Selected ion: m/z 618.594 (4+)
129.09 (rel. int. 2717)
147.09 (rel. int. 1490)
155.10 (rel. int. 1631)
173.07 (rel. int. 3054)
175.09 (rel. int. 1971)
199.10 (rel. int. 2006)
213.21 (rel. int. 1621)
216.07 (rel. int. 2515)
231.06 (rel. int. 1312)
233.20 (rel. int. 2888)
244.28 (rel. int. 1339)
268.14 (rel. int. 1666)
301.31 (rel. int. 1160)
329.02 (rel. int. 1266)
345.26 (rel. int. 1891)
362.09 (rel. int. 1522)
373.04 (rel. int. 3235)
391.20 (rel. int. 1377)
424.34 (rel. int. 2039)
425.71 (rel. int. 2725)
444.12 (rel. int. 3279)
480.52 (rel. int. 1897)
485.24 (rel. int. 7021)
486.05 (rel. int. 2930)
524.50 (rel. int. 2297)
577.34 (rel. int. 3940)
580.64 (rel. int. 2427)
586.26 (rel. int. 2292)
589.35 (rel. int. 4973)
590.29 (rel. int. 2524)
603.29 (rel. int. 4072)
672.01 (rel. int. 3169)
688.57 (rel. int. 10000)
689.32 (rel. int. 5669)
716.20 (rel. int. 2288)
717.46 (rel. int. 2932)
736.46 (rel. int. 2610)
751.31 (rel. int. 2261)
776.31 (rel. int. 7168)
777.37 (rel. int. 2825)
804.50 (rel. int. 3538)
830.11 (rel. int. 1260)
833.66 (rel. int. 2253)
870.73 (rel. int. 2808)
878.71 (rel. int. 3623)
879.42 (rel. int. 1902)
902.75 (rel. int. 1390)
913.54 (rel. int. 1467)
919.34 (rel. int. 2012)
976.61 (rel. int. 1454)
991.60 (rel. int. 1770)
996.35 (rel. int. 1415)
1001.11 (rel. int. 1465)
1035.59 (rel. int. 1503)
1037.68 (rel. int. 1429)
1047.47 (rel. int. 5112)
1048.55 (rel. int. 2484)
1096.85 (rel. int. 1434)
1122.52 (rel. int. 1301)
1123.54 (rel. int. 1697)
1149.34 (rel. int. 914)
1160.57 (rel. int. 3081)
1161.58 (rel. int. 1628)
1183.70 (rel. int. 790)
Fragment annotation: y1 = 147.09, y6 = 717.46, y7 = 804.50, y8 = 919.34, y10 = 1047.47, y10(2+) = 524.50, y11 = 1160.57, y13(2+) = 688.57, y16(2+) = 830.11, y17(2+) = 878.71, b5 = 603.29, b6 = 716.20, b11 = 1183.70, y1-18 = 129.09, y10+i = 1048.55, y11+i = 1161.58
Putative peptide: QITEMLPGILSQLGADSLTSLRK (firm, 99%)
Matched intensity: 30%
Backbone bonds with an ion: 11 of 22
Observed mass: 2470.347 Da

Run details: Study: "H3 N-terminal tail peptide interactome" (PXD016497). The biological material was derived from Xenopus laevis. Sample details: material: egg extract; extract: biotinylated H3.3 N-terminal tail peptide pull-down, streptavidin beads. The proteins underwent trypsin digestion. Mass spectrometer Orbitrap Fusion, fragmentation HCD. The fragment scans are low resolution (about ±0.5 m/z).